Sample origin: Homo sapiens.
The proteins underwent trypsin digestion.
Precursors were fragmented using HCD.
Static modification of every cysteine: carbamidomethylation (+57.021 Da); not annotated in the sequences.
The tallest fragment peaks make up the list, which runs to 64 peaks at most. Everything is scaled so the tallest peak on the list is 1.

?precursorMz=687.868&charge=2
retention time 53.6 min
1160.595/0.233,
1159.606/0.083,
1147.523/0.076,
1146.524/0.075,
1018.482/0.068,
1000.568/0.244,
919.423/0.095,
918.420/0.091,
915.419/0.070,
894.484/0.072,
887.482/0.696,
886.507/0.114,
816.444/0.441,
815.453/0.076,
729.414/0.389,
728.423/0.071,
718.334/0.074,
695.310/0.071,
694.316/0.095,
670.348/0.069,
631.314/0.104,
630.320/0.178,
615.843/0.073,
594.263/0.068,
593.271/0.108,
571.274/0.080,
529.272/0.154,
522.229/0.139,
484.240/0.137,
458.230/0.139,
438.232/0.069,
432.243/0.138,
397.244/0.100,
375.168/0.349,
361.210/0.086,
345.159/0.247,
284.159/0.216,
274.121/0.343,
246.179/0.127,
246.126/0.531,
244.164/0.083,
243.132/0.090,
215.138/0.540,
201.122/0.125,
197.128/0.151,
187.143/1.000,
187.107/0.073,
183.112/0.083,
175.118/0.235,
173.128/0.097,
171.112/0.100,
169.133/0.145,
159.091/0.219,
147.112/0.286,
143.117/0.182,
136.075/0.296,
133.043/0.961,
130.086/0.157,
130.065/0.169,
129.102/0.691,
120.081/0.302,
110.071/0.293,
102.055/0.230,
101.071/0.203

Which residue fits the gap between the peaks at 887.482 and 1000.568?
The spacing of 113.086 matches leucine or isoleucine (L/I), whose residue mass is 113.084.

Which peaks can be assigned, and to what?
ion	m/z
y1-H2O	129.102
y1-NH3	130.086
Imm-C(cam)	133.043
y1	147.112
a2	187.143
b2-H2O	197.128
b2	215.138
y2	246.179
int CLA	345.159
y3	361.210
b3	375.168
y4	432.243
int PTVAN(+0.98)	484.240
y7	729.414
y8	816.444
y9	887.482
y10	1000.568
y11	1160.595

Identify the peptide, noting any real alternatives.
TLCLASPTVAN(+0.98)VK
Estimated confidence: confident

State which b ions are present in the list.
b2 and b3.

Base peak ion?
mz=187.143; ion=a2; description=the first 2 residues (TL), charge 1+, minus CO

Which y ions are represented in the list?
y1, y2, y3, y4, y7, y8, y9, y10 and y11.

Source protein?
IQ domain-containing protein N (IQCN, Q9H0B3), residues 517 to 529.